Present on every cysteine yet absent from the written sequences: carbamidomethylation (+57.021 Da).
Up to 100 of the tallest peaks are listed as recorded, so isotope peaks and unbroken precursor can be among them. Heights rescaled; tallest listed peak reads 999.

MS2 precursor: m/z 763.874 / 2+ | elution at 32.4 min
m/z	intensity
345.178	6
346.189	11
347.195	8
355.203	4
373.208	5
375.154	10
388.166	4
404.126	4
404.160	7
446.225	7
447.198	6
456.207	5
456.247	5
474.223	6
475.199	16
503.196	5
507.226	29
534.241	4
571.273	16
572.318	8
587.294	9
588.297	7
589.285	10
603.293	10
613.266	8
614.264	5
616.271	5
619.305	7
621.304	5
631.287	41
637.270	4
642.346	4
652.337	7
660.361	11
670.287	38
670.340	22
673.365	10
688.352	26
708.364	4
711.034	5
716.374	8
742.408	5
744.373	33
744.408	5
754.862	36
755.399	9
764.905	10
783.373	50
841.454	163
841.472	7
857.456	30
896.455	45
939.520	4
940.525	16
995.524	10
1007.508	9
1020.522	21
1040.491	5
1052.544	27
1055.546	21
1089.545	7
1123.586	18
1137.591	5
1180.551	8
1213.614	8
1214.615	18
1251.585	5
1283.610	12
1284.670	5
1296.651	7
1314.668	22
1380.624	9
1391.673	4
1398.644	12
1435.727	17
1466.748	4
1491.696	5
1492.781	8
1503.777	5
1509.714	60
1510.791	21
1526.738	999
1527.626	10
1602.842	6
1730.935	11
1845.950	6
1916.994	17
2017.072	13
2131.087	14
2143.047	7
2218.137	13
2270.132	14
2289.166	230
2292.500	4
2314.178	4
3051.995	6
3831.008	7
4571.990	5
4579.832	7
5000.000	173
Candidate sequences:
  KDCAGVILYCAEK (99%)
Molecular formula: C65H107N17O21S2
Calculated mass: 1525.7269 Da
Share of listed intensity explained: 54%
Cleavages seen: 12 of 12
Residues whose order the peaks leave open: none
What each peak is: parent at 1526.74, y(6) at 783.37, y(7) at 896.46, b(6) at 631.29, y(5) at 670.29, parent-H2O²⁺ at 754.86, b(7) at 744.37, b(8) at 857.46, y(4) at 507.23, y(9) at 1052.54, b(9) at 1020.52, y(10) at 1123.59, b(4) at 475.20, y(11) at 1283.61, y(12) at 1398.64, a(6) at 603.29, y(8) at 995.52, b(12) at 1380.62, a(7) at 716.37, b(10) at 1180.55, b(3) at 404.16, b(11) at 1251.59

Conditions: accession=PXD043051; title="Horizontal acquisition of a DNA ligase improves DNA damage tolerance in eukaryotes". Derived from Adineta vaga. Digestion of the proteins employed trypsin. What were the spectra measured on? timsTOF Pro.